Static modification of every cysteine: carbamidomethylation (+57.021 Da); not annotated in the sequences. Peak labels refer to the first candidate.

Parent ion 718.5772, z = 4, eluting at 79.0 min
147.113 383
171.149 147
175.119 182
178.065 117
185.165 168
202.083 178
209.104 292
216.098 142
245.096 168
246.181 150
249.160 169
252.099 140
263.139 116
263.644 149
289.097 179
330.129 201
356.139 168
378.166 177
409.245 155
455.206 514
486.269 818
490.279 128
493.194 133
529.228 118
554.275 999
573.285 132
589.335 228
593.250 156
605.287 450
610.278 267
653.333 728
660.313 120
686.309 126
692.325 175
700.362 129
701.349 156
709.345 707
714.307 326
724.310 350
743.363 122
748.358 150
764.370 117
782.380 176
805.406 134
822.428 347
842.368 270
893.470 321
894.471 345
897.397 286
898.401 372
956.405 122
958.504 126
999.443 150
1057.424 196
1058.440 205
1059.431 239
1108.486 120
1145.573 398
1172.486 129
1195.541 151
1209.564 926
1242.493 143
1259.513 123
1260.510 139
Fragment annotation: 147.113 -> y1+, 486.269 -> y4+, 999.443 -> y8+, 1209.564 -> y10+, 605.287 -> y10++, 743.363 -> y12++, 209.104 -> b2+, 356.139 -> b3+, 455.206 -> b4+, 554.275 -> b5+, 714.307 -> b6+, 842.368 -> b7+, 956.405 -> b8+, 529.228 -> b9++, 1172.486 -> b10+, 1145.573 -> y10-CH4SO+, 573.285 -> y10-CH4SO++, 490.279 -> b5-CH4SO+, 1108.486 -> b10-CH4SO+, 686.309 -> a6+, 330.129 -> int DDV, 378.166 -> int DVY, 493.194 -> int DDVY, 724.310 -> int PLNHM[+15.9949]D
Best candidate: HAM[+15.9949]VVCQNTDDVYIPLNHM[+15.9949]DPNQK, probability 0.99
Modified residues: oxidation on M3 and oxidation on M19
Formula: C120H187N35O41S3
Monoisotopic mass: 2870.2786 Da
Precursor error: +0.4 ppm
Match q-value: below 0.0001
Protein match: 2-oxoadipate dehydrogenase complex component E1 (Dhtkd1, Q4KLP0)
Protein positions: 605-628
Species: Rattus norvegicus
Precursor neutral mass: 2870.280 Da
Residues whose order the peaks leave open: H1-A2, D11-V12, Y13-I14, P15-L16, N17-D20, P21-Q23
Likely interfering peptide: QAHLCVLASNCDEPM[+15.9949]YVK (3+), giving 246.181 -> y2+, 409.245 -> y3+, 610.278 -> b5+, 653.333 -> y5+, 709.345 -> b6+, 782.380 -> y6+, 822.428 -> b7+, 893.470 -> b8+, 897.397 -> y7+

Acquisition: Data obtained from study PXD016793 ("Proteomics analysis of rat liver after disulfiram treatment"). This one is from Rattus norvegicus. Sample conditions: strain: Sprague-Dawley; material: liver; treatment: disulfiram; dose: 100 mg/kg body weight; medium: standard diet; time: 12 weeks. Peptides were produced with trypsin as the protease. Fragment spectra were generated by HCD and measured on Q Exactive.